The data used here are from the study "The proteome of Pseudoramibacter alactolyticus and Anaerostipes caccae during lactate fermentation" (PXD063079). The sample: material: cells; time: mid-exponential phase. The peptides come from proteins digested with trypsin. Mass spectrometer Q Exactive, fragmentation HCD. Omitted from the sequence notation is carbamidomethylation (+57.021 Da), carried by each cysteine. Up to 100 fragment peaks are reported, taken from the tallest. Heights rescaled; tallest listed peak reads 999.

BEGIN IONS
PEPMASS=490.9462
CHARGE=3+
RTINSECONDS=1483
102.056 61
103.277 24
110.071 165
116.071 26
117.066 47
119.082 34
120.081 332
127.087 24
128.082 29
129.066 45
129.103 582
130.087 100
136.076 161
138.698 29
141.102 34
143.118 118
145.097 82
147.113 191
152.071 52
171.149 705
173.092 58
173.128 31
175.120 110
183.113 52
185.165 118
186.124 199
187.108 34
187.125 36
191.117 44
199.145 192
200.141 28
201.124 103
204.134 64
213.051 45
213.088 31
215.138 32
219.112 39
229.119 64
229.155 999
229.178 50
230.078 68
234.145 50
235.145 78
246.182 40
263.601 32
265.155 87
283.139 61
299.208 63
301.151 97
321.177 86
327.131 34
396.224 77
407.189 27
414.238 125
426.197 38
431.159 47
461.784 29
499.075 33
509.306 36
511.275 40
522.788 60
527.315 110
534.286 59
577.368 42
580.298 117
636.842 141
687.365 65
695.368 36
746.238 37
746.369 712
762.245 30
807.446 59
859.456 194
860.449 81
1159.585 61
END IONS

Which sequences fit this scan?
VVIDGKLPDNVSSK
Match probability: 99%

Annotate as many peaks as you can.
m/z 129.10: y1-H2O
m/z 130.09: y1-NH3
m/z 147.11: y1
m/z 171.15: a2
m/z 199.15: b2
m/z 234.15: y2
m/z 299.21: GKL internal
m/z 301.15: DGK internal
m/z 321.18: y3
m/z 327.13: PDN internal
m/z 414.24: IDGK internal
m/z 426.20: PDNV internal
m/z 522.79: y10 2+
m/z 534.29: y5
m/z 580.30: y11 2+
m/z 636.84: y12 2+
m/z 746.37: y7
m/z 859.46: y8
m/z 1159.59: y11